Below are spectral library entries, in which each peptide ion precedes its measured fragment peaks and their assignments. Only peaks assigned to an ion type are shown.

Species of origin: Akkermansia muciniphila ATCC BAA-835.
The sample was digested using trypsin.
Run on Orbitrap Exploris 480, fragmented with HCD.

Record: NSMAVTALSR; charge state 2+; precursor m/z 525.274
(104.05,25) = immonium M
(174.09,23) = a2
(175.12,7) = y1
(184.07,5) = b2-H2O
(191.08,3) = int SM-CO
(201.12,2) = int VT
(202.08,28) = b2
(219.08,4) = int SM
(245.12,2) = y2-NH3
(262.15,4) = y2
(290.12,4) = int SMA
(305.13,4) = a3
(315.11,12) = b3-H2O
(316.10,8) = b3-NH3
(333.12,26) = b3
(358.21,2) = y3-NH3
(375.23,5) = y3
(386.15,3) = b4-H2O
(387.13,6) = b4-NH3
(404.16,12) = b4
(446.27,14) = y4
(530.30,2) = y5-NH3
(547.32,69) = y5
(628.38,2) = y6-H2O
(646.39,66) = y6
(699.42,2) = y7-H2O
(700.40,2) = y7-NH3
(717.43,100) = y7
(848.47,46) = y8
(935.50,6) = y9
Confidence: confident

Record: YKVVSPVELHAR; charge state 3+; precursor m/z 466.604
(102.05,14) = immonium E
(110.07,24) = immonium H
(136.08,74) = immonium Y
(159.11,11) = int VS-CO
(169.13,14) = int PV-CO
(171.15,36) = int VV-CO
(175.12,23) = y1
(187.11,9) = int VS
(192.11,8) = y3++
(197.13,11) = int PV
(199.14,24) = int VV
(246.16,14) = y2
(248.65,9) = y4++
(275.14,8) = b2-NH3
(286.18,9) = int VVS
(292.17,27) = b2
(337.70,9) = b6++
(373.23,7) = b3-H2O
(383.21,38) = y3
(391.24,16) = b3
(411.24,100) = y7++
(412.24,14) = y11+++
(445.75,10) = y8-H2O++
(454.75,68) = y8++
(496.30,46) = y4
(504.29,9) = y9++
(559.33,7) = b5-H2O
(607.33,10) = y5-H2O
(625.34,99) = y5
(674.38,8) = b6
(724.41,36) = y6
(804.43,13) = y7-NH3
(821.46,65) = y7
(908.50,72) = y8
(1007.56,12) = y9
Confidence: confident